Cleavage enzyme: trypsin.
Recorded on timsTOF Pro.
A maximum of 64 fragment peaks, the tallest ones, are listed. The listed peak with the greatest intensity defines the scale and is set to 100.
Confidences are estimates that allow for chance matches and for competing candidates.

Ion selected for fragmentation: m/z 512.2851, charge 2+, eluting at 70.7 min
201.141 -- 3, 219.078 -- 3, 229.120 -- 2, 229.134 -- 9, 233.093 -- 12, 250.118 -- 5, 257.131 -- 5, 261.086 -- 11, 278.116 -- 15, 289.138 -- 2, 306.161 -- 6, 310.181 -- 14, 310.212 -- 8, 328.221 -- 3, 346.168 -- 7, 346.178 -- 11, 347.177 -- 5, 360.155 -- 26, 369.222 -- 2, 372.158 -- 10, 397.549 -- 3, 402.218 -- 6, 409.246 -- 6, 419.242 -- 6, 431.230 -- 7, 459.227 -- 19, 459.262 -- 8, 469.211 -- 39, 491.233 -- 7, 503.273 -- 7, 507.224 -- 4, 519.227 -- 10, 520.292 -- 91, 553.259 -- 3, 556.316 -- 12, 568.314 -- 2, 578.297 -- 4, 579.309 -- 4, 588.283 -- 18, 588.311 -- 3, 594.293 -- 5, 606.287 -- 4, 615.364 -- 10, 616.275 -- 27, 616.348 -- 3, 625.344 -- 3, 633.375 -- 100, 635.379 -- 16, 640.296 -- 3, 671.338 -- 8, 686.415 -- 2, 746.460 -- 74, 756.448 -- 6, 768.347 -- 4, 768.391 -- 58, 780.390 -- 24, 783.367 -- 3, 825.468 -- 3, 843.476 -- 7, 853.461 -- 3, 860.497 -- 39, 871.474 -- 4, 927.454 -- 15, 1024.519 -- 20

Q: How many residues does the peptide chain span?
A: Residue count: 8.

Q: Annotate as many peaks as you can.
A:
- y2 +MR, 306.161
- y3 +L, 419.242
- y4 +T, 520.292
- y5 +L, 633.375
- y6 +I, 746.460
- y7 +N, 860.497
- b2 +YN, 278.116
- y2-NH3, 289.138
- y3-NH3, 402.218
- y5-H2O, 615.364
- y5-NH3, 616.348
- y7-NH3, 843.476
- b2-NH3, 261.086
- b5-NH3, 588.311
- a2, 250.118
- parent-H2O^2, 503.273
- int ILT-H2O, 310.212
- int ILT, 328.221
- int TLM, 346.178
- int LTLM, 459.262

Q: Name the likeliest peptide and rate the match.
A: YNILTLMR
Conf.: 99%
Competing matches: none

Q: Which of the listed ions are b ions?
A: b2.

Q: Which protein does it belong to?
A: Ryanodine receptor 2 (RYR2, Q92736), residues 4250 to 4257.